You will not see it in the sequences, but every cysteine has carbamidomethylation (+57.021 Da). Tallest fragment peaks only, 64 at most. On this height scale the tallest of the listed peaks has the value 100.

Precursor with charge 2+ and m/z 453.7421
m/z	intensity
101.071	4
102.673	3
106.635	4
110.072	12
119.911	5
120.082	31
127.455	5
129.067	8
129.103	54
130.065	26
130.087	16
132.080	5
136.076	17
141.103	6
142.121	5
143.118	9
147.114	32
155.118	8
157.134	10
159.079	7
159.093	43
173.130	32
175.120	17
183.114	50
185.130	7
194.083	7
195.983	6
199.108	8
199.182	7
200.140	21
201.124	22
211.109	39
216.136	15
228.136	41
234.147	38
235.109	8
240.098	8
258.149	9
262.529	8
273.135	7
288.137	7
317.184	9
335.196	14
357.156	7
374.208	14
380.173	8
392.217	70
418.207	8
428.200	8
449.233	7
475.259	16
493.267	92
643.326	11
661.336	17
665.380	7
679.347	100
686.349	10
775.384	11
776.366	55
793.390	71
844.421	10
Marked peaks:
147.114	y1 +K
234.147	y2 +S
335.196	y3 +T
392.217	y4 +G
493.267	y5 +T
679.347	y6 +W
793.390	y7 +N
228.136	b2 +LN
129.103	y1-H2O
130.087	y1-NH3
216.136	y2-H2O
317.184	y3-H2O
374.208	y4-H2O
475.259	y5-H2O
661.336	y6-H2O
775.384	y7-H2O
776.366	y7-NH3
211.109	b2-NH3
200.140	a2
159.079	int TG
288.137	int WT
159.093	Imm-W
Best candidate: LNWTGTSK (very strong)
Formula: C40H63N11O13; Monoisotopic mass: 905.4607 Da; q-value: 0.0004; Protein match: Activator of 90 kDa heat shock protein ATPase homolog 1 (AHSA1, O95433); Protein positions: 87-94; Protein's organism: Homo sapiens; Neutral mass: 905.470 Da; Residues whose order the peaks leave open: none

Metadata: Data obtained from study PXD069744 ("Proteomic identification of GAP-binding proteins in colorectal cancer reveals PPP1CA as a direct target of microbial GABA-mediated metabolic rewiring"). The sample was sourced from Homo sapiens. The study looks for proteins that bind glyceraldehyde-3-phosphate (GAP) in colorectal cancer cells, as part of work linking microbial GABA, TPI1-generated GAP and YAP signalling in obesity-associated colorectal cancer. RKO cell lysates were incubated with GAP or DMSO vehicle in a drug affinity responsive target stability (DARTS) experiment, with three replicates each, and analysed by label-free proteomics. Sample conditions: strain: RKO; material: cell lysate; health: colorectal cancer; treatment: glyceraldehyde 3-phosphate. Cleaved with trypsin. MS instrument: Orbitrap Fusion Lumos | fragmentation: HCD.